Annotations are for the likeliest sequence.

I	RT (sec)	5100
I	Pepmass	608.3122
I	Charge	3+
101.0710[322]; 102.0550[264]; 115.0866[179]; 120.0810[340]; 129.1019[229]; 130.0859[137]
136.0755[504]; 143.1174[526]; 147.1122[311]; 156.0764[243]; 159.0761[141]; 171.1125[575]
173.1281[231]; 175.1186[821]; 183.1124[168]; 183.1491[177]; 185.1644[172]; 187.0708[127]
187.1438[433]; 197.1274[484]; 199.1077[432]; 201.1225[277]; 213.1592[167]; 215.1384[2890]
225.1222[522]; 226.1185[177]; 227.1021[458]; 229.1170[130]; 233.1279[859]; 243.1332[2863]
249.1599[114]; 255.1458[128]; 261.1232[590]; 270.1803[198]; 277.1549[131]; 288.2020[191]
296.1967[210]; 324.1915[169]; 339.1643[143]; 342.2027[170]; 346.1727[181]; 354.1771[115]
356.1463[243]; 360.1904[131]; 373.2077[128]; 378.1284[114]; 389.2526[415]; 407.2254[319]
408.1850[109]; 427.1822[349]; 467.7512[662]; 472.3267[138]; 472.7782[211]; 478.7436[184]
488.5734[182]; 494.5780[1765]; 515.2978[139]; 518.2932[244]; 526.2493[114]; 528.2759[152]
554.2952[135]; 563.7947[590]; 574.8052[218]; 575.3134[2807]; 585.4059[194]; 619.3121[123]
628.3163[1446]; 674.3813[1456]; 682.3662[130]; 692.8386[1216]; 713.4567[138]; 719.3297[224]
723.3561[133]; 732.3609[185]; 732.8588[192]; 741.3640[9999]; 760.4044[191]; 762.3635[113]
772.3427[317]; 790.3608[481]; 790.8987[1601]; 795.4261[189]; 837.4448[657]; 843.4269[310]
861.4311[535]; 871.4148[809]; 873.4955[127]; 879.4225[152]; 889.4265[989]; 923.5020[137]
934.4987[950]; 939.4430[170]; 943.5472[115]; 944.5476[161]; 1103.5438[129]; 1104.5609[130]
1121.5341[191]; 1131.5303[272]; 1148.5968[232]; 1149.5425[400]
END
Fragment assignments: 175.1186 y1 +R, 288.2020 y2 +L, 389.2526 y3 +T, 518.2932 y4 +E, 575.3134 y5 +G, 674.3813 y6 +V, 837.4448 y7 +Y, 934.4987 y8 +P, 467.7512 y8++, 628.3163 y11++ +E(+21.98)AV, 692.8386 y12++ +E, 741.3640 y13++ +P, 494.5780 y13+++, 790.8987 y14++ +V, 243.1332 b2 +EL, 342.2027 b3 +V, 790.3608 b7, 889.4265 b8 +V, 1149.5425 b10 +PY, 619.3121 y11-H2O++, 732.3609 y13-H2O++, 225.1222 b2-H2O, 324.1915 b3-H2O, 772.3427 b7-H2O, 871.4148 b8-H2O, 1131.5303 b10-H2O, 102.0550 a1, 215.1384 a2, 762.3635 a7, 861.4311 a8, 143.1174 AV-CO internal, 159.0761 GE-CO internal, 171.1125 AV internal, 185.1644 LV-CO internal, 187.0708 GE internal, 197.1274 VP internal, 199.1077 PE-CO internal, 213.1592 LV internal, 227.1021 PE internal, 233.1279 PY-CO internal, 261.1232 PY internal, 360.1904 VPY internal, 378.1284 PEE(+21.98) internal, 136.0755 imm. Y, 732.8588 y13-H2O++ isotope
Proposed peptides:
- ELVPEEAVPYVGETLR + a sodium ion in place of a proton (+21.982 Da) (site open) (prob. 0.90)
Protein: Uroporphyrinogen decarboxylase (AXG93_4461s1010, A0A176WS67)
Protein positions: 177-192
Organism: Marchantia polymorpha
Precursor neutral mass: 1821.915 Da

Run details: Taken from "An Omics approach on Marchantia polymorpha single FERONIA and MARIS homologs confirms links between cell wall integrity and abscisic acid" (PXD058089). Sampled organism(s): Marchantia polymorpha. Sample conditions: run type: fraction series; material: thallus with rhizoids; pooled conditions: Tak-1, Tak-2, Mpfer-1, Mpmri-1; extract: strong cation exchange fractionation; fraction: SCX fraction 5. The protein sample was treated with trypsin for digestion. Tandem mass spectra were obtained on Q Exactive Plus by means of HCD fragmentation.